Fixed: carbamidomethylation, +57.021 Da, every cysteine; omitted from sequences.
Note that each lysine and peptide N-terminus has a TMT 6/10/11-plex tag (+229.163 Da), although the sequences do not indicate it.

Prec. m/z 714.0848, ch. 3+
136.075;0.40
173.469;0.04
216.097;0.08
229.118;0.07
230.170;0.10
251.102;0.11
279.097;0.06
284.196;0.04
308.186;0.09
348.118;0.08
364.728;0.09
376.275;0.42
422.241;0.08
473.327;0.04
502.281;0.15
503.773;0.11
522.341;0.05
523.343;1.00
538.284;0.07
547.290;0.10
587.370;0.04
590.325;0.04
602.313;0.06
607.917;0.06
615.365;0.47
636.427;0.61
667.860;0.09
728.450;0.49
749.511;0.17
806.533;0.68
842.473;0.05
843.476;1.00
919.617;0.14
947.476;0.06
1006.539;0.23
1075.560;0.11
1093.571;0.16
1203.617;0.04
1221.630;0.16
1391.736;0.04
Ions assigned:
mz,ion
376.275,y1 +K
523.343,y2 +F
636.427,y3 +L
749.511,y4 +L
806.533,y5 +G
919.617,y6 +L
502.281,b3 +GNT
615.365,b4 +L
728.450,b5 +I
843.476,b6 +D
1006.539,b7 +Y
1093.571,b8 +S
1221.630,b9 +Q
1391.736,b11 +LG
1075.560,b8-H2O
1203.617,b9-H2O
587.370,a4
216.097,int NT
229.118,int ID
251.102,int YS
279.097,int DY
284.196,int LGL
136.075,Y immonium
230.170,cleaved tag
What it could be:
1. GNTLIDYSQLGLLFK | 99%
Formula: C94[13C]8H164N20[15N]2O27 | Error: -0.9 ppm | Explained intensity: 86% | Backbone bonds with an ion: 12 of 14 | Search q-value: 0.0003 | Observed mass: 2139.233 Da | Order taken from the database: G1-T3

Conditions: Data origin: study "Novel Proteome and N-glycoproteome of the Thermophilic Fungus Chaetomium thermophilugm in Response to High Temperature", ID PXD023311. The sample was taken from Thermochaetoides thermophila. Sample details: strain: CGMCC 3.17990; material: mycelium; medium: CCM medium; time: 3 days growth; temperature: 30, 50 and 55 °C mixed in one TMT set; fraction: 6. The digestion used trypsin. Acquisition details: instrument Q Exactive Plus, fragmentation HCD.